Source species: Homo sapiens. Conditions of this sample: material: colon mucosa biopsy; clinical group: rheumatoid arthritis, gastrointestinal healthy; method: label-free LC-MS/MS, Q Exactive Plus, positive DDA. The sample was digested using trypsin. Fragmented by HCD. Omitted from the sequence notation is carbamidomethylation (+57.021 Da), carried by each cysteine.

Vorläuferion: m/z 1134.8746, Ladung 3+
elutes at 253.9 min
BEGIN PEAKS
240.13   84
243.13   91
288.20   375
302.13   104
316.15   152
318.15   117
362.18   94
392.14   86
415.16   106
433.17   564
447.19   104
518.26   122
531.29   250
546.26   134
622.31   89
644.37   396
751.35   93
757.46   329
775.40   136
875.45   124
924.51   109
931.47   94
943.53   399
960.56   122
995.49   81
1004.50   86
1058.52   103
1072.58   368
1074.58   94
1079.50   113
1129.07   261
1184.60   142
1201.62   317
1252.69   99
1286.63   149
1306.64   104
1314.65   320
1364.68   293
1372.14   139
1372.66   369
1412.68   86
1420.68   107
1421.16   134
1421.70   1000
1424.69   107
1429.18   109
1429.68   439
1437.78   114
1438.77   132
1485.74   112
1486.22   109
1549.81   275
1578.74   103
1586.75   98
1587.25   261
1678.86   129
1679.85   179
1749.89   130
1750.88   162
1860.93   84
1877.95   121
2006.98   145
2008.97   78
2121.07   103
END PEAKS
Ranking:
1) MVSDINN[Deamidated]GWQHLEQAEKGYEEWLLNEIR (highly likely)
2) MVSDINNGWQ[Deamidated]HLEQAEKGYEEWLLNEIR (less likely)
Molecular formula: C150H224N40O49S
Theoretical neutral mass: 3401.5987 Da
Intensity explained: 69%
Cleavages seen: 21 of 27
Protein match: Alpha-actinin-4 (ACTN4, O43707)
Taxon: Homo sapiens
Peak assignments under the best match:
288.20,y2
531.29,y4
644.37,y5
757.46,y6
943.53,y7
1072.58,y8
1201.62,y9
1364.68,y10
1421.70,y11
1549.81,y12
775.40,y12++
1678.86,y13
1749.89,y14
875.45,y14++
1877.95,y15
2006.98,y16
1129.07,y18++
1314.65,y21++
1372.14,y22++
1429.18,y23++
1485.74,y24++
1586.75,y26++
318.15,b3
433.17,b4
546.26,b5
1184.60,y9-NH3
1860.93,y15-NH3
995.49,y16-NH3++
1420.68,y23-NH3++
415.16,b4-H2O
518.26,a5
243.13,int(LE)
302.13,int(VSD)
316.15,int(SDI)
1587.25,y26++ iso1
1679.85,y13 iso1